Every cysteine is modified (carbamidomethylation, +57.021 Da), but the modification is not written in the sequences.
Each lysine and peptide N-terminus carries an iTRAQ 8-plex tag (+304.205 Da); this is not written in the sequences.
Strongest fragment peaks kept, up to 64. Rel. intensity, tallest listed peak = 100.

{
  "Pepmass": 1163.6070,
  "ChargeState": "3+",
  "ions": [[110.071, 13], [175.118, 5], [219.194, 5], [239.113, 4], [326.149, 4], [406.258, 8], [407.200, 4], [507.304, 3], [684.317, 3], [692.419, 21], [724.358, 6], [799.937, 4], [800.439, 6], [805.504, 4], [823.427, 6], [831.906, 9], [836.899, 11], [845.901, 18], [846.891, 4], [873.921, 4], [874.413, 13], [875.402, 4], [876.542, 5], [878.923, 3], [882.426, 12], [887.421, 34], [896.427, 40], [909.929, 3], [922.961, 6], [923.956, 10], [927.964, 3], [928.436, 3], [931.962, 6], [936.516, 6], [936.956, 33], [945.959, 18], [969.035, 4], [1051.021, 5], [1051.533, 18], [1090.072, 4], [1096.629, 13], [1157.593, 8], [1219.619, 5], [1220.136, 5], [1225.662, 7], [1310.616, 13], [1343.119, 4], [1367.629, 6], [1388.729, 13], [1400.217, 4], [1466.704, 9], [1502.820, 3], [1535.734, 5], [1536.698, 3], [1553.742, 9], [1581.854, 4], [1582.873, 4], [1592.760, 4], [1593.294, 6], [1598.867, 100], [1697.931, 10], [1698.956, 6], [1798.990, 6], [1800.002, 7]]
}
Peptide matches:
* TTGCVLDSGDGVSHTVPIYEGYALPHAVIR [0.90]
Mods: only the fixed ones | Chemical formula: C147[13C]7H242N41[15N]O48S | Mass error: +8.0 ppm | Explained intensity: 78% | Cleavages seen: 20 of 29 | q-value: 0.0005
Explained peaks:
y1 +R 175.118
y6 692.419
y7 +L 805.504
y8 +A 876.542
y10 +GY 1096.629
y11 +E 1225.662
y12 +Y 1388.729
y14 +PI 1598.867
y14 2+ 799.937
y15 +V 1697.931
y16 +T 1798.990
y20 2+ 1090.072
y23 2+ +SGD 1219.619
b1 +T 406.258
b2 +T 507.304
b4 +GC 724.358
b5 +V 823.427
b6 +L 936.516
b7 +D 1051.533
b10 +SGD 1310.616
b11 +G 1367.629
b12 +V 1466.704
b13 +S 1553.742
b14 2+ +H 845.901
b15 2+ +T 896.427
b16 2+ +V 945.959
b18 2+ +PI 1051.021
y14-NH3 1581.854
b13-H2O 1535.734
b14-H2O 2+ 836.899
b15-H2O 2+ 887.421
b16-H2O 2+ 936.956
precursor-H2O 3+ 1157.593
internal HT 239.113
imm H 110.071
y14 2+ M+1 800.439
y16 M+1 1800.002

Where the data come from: Sample: Phaeodactylum tricornutum. Sample conditions: material: cells. The sample was digested using trypsin. MS instrument: LTQ Orbitrap Velos.